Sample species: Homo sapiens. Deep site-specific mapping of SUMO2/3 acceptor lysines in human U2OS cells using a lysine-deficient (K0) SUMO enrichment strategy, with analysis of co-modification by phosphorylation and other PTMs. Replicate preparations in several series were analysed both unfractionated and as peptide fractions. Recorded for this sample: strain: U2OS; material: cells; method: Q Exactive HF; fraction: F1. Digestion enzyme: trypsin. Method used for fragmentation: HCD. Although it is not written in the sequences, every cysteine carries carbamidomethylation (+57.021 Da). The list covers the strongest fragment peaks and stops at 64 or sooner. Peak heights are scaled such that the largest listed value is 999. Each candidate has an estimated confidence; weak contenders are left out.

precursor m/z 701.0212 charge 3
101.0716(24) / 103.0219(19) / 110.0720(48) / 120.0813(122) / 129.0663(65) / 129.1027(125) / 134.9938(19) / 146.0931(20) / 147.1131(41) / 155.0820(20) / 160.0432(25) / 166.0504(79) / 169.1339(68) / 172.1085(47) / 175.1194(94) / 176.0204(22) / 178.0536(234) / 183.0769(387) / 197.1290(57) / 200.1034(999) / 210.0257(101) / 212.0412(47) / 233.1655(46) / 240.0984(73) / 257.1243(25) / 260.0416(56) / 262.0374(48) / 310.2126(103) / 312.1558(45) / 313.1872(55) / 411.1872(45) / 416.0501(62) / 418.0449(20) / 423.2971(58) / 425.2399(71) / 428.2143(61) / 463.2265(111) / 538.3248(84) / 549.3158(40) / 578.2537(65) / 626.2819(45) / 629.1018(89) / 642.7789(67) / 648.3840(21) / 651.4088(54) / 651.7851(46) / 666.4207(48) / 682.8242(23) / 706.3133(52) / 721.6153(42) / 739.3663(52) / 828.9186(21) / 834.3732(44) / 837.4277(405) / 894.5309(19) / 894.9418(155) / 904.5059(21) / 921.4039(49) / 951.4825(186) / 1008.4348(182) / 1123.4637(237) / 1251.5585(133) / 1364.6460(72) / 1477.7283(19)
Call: AQIDPVLLKN[Deamidated]SSQQDNSSR, 99%
PTMs: deamidation on N10
Calculated mass: 2100.0447 Da
Precursor mass error: -1.4 ppm
Protein: Remodeling and spacing factor 1 (RSF1, Q96T23)
Species: Homo sapiens
Measured neutral mass: 2100.042 Da
Peaks accounted for: 101.0716 = imm Q; 169.1339 = internal PV-CO; 172.1085 = a2; 175.1194 = y1; 183.0769 = b2-NH3; 197.1290 = internal PV; 200.1034 = b2; 257.1243 = internal QQ; 310.2126 = internal PVL; 312.1558 = internal DPV; 313.1872 = b3; 411.1872 = b4-NH3; 423.2971 = internal PVLL; 425.2399 = internal IDPV; 428.2143 = b4; 463.2265 = y4; 578.2537 = y5; 626.2819 = y11++; 666.4207 = internal PVLLKN[Deamidated]; 682.8242 = y12++; 706.3133 = y6; 739.3663 = y13++; 828.9186 = y15-NH3++; 834.3732 = y7; 837.4277 = y15++; 894.9418 = y16++; 921.4039 = y8; 951.4825 = y17++; 1008.4348 = y9; 1123.4637 = y10; 1251.5585 = y11; 1364.6460 = y12; 1477.7283 = y13